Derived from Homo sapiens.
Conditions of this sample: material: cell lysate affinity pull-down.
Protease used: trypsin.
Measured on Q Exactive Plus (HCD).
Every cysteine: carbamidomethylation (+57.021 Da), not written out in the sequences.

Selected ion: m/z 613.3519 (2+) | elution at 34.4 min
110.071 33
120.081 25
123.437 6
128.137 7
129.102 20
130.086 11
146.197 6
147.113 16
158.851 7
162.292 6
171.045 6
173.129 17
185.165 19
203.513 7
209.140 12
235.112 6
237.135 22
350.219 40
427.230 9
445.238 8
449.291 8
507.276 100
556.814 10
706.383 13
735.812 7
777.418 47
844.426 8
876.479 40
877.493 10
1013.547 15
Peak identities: y1 +K 147.113 | y6 706.383 | y7 +A 777.418 | y8 +V 876.479 | y9 +H 1013.547 | y9 2+ 507.276 | y10 2+ +V 556.814 | b3 +LVH 350.219 | b4 +V 449.291 | y1-H2O 129.102 | y1-NH3 130.086 | a2 185.165 | internal VH-CO 209.140 | internal VH 237.135 | imm(H) 110.071
Top hit: LVHVAVEMSLK
Confidence: 0.99
Competing matches: none close
Mods: none
Formula: C55H96N14O15S
Calculated monoisotopic mass: 1224.6900 Da
Precursor mass error: -0.6 ppm
Intensity explained: 75%
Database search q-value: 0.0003
From protein: ATP-dependent RNA helicase DDX54 (DDX54, Q8TDD1)
Residues: 227-237
Observed mass: 1224.689 Da
Stretches of unproven order: V6-L10